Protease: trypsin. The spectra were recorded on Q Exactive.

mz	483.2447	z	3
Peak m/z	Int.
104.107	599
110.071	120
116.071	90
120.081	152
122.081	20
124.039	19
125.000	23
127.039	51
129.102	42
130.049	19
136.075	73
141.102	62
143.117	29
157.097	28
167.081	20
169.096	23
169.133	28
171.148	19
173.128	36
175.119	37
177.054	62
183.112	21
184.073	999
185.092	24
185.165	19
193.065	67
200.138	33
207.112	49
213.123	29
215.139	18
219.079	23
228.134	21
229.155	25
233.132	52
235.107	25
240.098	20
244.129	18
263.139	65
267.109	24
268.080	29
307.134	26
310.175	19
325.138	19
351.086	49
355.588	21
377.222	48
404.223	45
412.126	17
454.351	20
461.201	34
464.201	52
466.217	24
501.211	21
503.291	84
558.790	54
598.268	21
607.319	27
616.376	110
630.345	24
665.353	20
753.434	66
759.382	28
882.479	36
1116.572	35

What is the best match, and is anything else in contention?
YAPSFEHLVQTR (99%)

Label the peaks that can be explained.
imm. H	110.071
imm. F	120.081
imm. Y	136.075
y1	175.119
a2	207.112
b2	235.107
y6^2	377.222
y3	404.223
int. PSFE	461.201
int. SFEH	501.211
y4	503.291
y9^2	558.790
y10^2	607.319
y5	616.376
y6	753.434
y7	882.479
y9	1116.572

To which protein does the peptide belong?
Phosphoesterase (An01g14940, A0A3F3R5L4), residues 426 to 437 (other genes whose proteins hold it: 2).

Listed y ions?
y1, y3, y4, y5, y6, y7, y9 and y10.

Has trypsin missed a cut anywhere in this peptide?
Count: 0.

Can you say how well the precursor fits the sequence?
Error in ppm: -9.2 (calculated m/z 483.2491).